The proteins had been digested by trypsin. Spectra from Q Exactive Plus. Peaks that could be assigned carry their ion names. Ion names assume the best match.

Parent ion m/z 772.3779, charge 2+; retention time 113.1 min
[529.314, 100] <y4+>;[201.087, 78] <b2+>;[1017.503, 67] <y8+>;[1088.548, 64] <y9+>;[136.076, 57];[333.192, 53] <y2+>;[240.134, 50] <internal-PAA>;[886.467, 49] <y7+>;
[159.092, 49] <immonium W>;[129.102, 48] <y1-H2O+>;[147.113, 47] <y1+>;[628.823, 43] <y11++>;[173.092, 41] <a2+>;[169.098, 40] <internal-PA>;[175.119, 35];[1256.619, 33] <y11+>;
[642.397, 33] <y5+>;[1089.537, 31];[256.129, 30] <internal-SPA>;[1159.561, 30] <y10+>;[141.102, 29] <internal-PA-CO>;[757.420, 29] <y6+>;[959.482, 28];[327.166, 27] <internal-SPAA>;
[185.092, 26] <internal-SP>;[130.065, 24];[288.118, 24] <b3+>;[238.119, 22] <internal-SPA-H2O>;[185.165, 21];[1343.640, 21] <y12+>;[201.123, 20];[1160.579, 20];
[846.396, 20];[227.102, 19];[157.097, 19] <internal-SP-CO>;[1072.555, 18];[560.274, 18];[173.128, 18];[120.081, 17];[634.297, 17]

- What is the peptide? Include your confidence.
  AESPAAMEDLPVWK
Certainty: near certain

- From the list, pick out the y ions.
  y1, y2, y4, y5, y6, y7, y8, y9, y10, y11 and y12.

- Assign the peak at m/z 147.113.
  Assignment for m/z 147.113: y1+, i.e. the last residue (K), charge 1+.

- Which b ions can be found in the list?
  b2 and b3.

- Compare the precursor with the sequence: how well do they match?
  Against the calculated m/z of 772.3767, the error is +1.6 ppm.